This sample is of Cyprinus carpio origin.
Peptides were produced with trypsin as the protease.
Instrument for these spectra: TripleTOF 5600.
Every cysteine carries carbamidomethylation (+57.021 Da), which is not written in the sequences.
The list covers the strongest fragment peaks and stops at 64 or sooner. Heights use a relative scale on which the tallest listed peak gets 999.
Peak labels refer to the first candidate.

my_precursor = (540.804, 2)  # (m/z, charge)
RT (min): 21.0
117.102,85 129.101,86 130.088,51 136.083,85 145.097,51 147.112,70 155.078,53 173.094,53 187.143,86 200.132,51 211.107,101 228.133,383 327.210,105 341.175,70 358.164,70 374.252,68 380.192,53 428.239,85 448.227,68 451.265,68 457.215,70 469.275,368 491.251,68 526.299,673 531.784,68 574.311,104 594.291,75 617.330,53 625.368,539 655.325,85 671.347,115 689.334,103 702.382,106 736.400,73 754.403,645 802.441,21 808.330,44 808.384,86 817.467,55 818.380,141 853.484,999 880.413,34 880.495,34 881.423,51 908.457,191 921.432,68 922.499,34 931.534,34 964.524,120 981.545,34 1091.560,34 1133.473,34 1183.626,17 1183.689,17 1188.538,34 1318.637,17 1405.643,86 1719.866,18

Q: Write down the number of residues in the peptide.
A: Peptide length = 11 residues.

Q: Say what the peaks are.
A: {"y1+": 147.112, "y5+": 469.275, "y6+": 526.299, "y7+": 625.368, "y8+": 754.403, "y9+": 853.484, "y10+": 981.545, "b2+": 228.133, "y1-H2O+": 129.101, "y1-NH3+": 130.088, "y8-H2O+": 736.400, "y10-NH3+": 964.524, "b2-NH3+": 211.107}

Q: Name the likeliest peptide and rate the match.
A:
1) VQVEVGPPGAK	secure, 99%

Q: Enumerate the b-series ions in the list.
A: b2.

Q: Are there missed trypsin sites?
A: There are none.